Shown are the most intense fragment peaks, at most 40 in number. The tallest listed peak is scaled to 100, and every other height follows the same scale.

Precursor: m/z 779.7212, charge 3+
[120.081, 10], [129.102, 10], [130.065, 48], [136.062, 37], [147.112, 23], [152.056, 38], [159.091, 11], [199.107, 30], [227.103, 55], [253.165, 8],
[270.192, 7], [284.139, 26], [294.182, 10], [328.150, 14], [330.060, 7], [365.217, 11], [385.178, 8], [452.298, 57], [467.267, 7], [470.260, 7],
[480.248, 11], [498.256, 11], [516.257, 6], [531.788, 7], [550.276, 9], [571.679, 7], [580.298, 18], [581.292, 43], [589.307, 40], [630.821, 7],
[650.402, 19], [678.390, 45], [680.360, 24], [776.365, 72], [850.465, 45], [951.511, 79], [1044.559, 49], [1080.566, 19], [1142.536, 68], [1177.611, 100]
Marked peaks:
147.112 y(1)
294.182 y(2)
365.217 y(3)
480.248 y(4)
581.292 y(5)
680.360 y(6)
850.465 y(8)
951.511 y(9)
1080.566 y(10)
1177.611 y(11)
589.307 y(11)++
270.192 b(2)
550.276 b(4)
776.365 b(6)
129.102 y(1)-H2O
580.298 y(11)-H2O++
630.821 y(12)-H2O++
253.165 b(2)-NH3
452.298 b(4)-H3PO4
678.390 b(6)-H3PO4
1142.536 b(9)-H2O
531.788 b(9)-H3PO4++
199.107 internal TP
227.103 internal PE
284.139 internal PW
328.150 internal TPE
498.256 internal PETGL
120.081 immonium F
159.091 immonium W
Assignment: IRLS[+79.9663]PEPWTPETGLVTDAFK
Assignment confidence: firm, 99%
Modified residues: phosphorylation on S4; Formula: C104H162N25O34P; Monoisotopic mass: 2336.1454 Da; Mass error: -1.5 ppm; Source protein: Fatty acid CoA ligase Acsl3 (ACSL3, O95573); Protein positions: 680-699; Observed mass: 2336.142 Da

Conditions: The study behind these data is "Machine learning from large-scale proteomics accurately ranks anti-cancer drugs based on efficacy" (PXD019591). Organism: Homo sapiens. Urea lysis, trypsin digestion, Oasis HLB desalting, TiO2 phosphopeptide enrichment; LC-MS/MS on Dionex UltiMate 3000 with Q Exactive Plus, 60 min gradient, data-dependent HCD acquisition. The sample: material: cancer cell line. Digestion: trypsin. The peptides were measured on Q Exactive Plus.